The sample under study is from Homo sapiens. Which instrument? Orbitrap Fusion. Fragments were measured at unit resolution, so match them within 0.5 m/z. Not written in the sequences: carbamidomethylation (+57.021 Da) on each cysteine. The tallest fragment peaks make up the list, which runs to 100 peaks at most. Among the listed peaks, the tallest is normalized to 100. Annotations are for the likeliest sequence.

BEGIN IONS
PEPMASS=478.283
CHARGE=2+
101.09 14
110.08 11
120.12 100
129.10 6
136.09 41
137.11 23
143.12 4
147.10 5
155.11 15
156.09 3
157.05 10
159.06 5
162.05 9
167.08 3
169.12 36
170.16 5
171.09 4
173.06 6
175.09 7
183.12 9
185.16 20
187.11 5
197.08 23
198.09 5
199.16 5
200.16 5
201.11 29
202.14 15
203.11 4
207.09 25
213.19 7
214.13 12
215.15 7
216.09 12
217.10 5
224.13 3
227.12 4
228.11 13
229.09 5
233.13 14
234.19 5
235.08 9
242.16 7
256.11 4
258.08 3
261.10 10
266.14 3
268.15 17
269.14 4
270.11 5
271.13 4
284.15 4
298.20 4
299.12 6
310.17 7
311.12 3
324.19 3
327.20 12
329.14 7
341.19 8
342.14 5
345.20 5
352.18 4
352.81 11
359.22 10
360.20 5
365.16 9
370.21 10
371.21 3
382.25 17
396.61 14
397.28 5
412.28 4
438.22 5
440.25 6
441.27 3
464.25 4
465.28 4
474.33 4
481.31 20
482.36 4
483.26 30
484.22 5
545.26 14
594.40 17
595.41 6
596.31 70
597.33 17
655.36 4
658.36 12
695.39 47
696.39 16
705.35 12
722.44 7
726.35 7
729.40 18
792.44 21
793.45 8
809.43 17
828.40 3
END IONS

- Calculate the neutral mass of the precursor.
  954.551 Da. Working: subtract the proton mass 1.00728 from the m/z, then multiply by 2.

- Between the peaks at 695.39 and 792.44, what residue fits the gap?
  The residue mass of proline (P) is 97.05, which matches the gap of 97.05.

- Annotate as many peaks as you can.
  * 185.16 = y1 +R[Label:13C(6)15N(4)]
* 256.11 = y2 +A
* 370.21 = y3 +N
* 483.26 = y4 +L
* 596.31 = y5 +I
* 695.39 = y6 +V
* 792.44 = y7 +P
* 261.10 = b2 +YP
* 167.08 = y1-H2O
* 352.18 = y3-H2O
* 233.13 = a2
* 371.21 = y3 13C
* 484.22 = y4 13C
* 597.33 = y5 13C
* 696.39 = y6 13C
* 793.45 = y7 13C

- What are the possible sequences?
  YPVILNAR[Label:13C(6)15N(4)], probability 99%

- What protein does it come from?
  Inositol hexakisphosphate and diphosphoinositol-pentakisphosphate kinase 2 (PPIP5K2, O43314), residues 282 to 289.